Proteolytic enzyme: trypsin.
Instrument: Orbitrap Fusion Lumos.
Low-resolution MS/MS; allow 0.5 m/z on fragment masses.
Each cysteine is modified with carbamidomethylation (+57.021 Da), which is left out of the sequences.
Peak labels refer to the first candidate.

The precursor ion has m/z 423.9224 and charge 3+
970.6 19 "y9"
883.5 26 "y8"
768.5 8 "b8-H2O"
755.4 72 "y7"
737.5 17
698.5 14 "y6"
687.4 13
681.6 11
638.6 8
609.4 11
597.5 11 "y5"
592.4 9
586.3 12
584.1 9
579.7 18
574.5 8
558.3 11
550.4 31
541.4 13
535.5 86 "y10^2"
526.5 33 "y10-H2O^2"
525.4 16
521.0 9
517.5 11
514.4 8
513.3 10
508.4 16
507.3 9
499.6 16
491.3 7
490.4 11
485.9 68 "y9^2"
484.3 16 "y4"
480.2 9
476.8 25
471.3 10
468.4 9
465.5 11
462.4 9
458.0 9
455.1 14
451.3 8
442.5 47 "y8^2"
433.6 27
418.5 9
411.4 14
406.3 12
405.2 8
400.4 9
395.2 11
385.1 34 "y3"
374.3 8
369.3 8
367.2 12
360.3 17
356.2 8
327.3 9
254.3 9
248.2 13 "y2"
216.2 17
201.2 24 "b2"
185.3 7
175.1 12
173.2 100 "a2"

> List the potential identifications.
SLVSKGTLVHTK - firm

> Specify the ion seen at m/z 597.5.
Peak at m/z 597.5, assigned y5: the last 5 residues (LVHTK), charge 1+.

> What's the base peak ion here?
m/z 173.2: a2, the first 2 residues (SL), charge 1+, minus CO.

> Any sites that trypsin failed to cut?
Missed after K5; count 1.